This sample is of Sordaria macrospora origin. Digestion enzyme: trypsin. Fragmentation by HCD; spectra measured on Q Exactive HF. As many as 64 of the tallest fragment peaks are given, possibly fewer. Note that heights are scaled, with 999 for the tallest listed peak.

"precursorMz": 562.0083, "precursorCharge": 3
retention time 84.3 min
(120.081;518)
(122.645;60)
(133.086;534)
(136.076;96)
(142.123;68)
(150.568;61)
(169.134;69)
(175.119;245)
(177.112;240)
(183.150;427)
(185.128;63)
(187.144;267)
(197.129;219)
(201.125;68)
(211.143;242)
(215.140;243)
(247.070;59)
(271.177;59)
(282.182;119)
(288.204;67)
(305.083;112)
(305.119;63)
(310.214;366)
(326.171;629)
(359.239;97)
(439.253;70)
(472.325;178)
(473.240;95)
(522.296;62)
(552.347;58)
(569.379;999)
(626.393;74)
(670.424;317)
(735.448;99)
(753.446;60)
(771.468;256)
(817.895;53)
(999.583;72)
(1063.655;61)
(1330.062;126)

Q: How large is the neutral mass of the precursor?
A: 1683.003 Da. Working: subtract the proton mass 1.00728 from the m/z, then multiply by 3.

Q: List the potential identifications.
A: LTLFPLDITTPLALR (0.99)

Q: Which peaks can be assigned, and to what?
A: imm. F (120.081) | y1 (175.119) | int PL-CO (183.150) | int LA (185.128) | a2 (187.144) | b2-H2O (197.129) | int PL (211.143) | b2 (215.140) | y2-NH3 (271.177) | int PLA (282.182) | y2 (288.204) | b3-H2O (310.214) | int PLD (326.171) | y3 (359.239) | int PLDI (439.253) | y4 (472.325) | int FPLD (473.240) | y5-NH3 (552.347) | y5 (569.379) | y6 (670.424) | y13 2+ (735.448) | y7 (771.468) | y9 (999.583)

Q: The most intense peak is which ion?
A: m/z 569.379 is identified as y5, representing the last 5 residues (PLALR), charge 1+.